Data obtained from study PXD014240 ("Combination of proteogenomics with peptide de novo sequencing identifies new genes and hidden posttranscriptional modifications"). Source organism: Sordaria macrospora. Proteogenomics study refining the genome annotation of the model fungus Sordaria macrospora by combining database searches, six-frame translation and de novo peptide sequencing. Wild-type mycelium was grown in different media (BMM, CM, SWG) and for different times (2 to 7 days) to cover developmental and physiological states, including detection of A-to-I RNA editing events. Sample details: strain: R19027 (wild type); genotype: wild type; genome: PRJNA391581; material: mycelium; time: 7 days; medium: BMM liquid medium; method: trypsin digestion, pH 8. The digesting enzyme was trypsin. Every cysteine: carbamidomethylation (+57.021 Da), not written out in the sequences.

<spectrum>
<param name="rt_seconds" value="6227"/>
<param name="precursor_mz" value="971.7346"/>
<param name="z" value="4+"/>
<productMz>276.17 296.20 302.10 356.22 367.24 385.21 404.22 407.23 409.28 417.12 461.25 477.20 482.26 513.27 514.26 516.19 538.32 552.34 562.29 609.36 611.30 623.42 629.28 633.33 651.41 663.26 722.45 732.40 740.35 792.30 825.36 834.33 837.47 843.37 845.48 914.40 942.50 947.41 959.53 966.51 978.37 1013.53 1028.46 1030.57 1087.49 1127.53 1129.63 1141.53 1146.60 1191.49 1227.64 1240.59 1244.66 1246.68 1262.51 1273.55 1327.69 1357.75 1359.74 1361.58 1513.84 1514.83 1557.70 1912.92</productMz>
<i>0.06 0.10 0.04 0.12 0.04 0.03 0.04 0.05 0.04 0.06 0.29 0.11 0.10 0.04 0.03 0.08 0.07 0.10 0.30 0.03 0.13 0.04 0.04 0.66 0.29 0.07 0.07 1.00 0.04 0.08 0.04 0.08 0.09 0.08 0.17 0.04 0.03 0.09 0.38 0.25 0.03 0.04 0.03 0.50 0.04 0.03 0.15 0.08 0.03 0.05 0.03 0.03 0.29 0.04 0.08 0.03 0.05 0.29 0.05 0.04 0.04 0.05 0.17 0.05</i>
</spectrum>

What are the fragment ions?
[(276.17, "y2"), (296.20, "internal-PVV"), (302.10, "internal-DAD"), (356.22, "b3"), (385.21, "internal-VVAD"), (404.22, "y3"), (417.12, "internal-DDEG"), (461.25, "y4"), (477.20, "internal-PTYD"), (482.26, "internal-PVVAD"), (552.34, "b5"), (562.29, "y5"), (611.30, "internal-PVVADE"), (623.42, "a6"), (633.33, "y6"), (651.41, "b6"), (663.26, "internal-PTYDAD"), (722.45, "b7"), (732.40, "y7"), (837.47, "b8"), (845.48, "y8"), (942.50, "y9-NH3"), (959.53, "y9"), (966.51, "b9"), (1013.53, "y10-NH3"), (1030.57, "y10"), (1129.63, "y11"), (1146.60, "b11-H2O"), (1227.64, "y12-NH3"), (1244.66, "y12"), (1327.69, "b12"), (1357.75, "y13"), (1513.84, "y15"), (1514.83, "y15 iso1"), (1912.92, "b18")]

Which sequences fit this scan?
IIEPVVADEPTYDADGNLVDDEGVLDVANIVATGQTR
Reliability: 0.99

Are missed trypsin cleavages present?
There are none.

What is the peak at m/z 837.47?
The peak at m/z 837.47 is the ion b8, which here means the first 8 residues (IIEPVVAD), charge 1+.

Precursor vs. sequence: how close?
The expected m/z is 971.7325, making the error +2.1 ppm.

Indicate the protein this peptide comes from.
Chromatin remodeling complex subunit (SMACR_09332, A0A8S8ZGI1), residues 322 to 358.